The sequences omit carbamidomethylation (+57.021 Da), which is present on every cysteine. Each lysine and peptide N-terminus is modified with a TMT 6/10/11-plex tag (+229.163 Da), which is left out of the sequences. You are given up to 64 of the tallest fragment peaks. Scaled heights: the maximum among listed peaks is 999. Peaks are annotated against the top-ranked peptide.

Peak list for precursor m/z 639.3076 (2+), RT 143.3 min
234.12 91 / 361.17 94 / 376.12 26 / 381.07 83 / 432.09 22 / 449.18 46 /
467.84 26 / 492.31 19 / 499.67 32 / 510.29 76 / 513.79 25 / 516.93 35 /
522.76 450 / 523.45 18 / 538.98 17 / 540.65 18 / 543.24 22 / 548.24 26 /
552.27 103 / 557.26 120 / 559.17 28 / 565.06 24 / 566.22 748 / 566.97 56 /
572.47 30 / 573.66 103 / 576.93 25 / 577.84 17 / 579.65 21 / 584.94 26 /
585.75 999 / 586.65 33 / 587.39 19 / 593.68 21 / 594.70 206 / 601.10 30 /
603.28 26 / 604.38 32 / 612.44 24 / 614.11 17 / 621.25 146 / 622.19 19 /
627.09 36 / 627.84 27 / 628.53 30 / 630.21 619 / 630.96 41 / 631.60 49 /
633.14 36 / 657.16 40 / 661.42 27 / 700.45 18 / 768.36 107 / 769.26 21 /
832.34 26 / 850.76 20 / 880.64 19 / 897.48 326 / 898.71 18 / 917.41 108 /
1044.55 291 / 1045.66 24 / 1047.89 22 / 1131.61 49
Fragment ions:
- 630.21: prec-H2O^2+
- 897.48: b5
- 1044.55: b6
- 621.25: b3
- 917.41: y8
- 768.36: b4
- 361.17: b1
- 234.12: y3
- 381.07: y4
- 510.29: y5
- 1131.61: b7
- 603.28: b3-H2O
- 1045.66: b6 iso1
- 769.26: b4 iso1
- 622.19: b3 iso1
Hits:
1. MPYFEFSGA | very strong, 99%
Elemental formula: C58[13C]4H85N10[15N]O16S
Cleavages seen: 6 of 8
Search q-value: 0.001
Cleavage: one end was not made by the enzyme
Order not fixed by the main ion series: P2-Y3, G8-A9

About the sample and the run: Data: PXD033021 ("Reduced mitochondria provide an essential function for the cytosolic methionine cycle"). The sample originates from Paratrimastix pyriformis. Proteins were proteolysed with trypsin. Instrument: Orbitrap Fusion, CID. Expect fragment mass errors of up to 0.5 m/z.